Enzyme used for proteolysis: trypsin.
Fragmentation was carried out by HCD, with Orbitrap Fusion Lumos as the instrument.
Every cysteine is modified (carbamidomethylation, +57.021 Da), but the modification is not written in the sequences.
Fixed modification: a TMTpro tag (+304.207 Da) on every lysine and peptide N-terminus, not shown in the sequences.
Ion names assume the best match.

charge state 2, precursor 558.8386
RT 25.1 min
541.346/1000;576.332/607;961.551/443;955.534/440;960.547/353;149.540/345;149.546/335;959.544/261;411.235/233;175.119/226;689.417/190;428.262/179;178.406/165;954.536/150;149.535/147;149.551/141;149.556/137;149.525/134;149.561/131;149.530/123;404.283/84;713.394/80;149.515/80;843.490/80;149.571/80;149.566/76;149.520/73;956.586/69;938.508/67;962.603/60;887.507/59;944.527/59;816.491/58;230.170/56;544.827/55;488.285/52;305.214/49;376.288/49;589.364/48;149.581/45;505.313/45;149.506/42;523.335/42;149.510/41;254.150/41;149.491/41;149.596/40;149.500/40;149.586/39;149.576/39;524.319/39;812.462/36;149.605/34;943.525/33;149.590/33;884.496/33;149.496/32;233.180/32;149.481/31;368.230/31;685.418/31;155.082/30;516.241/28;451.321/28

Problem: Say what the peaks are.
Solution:
541.346: y5
576.332: b3
411.235: y4-NH3
175.119: y1
689.417: b4
428.262: y4
404.283: b1
713.394: y7
843.490: b6
305.214: tag ion
376.288: a1
254.150: internal PGV
524.319: y5-NH3

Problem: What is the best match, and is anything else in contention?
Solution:
1. VGDIPGVR - high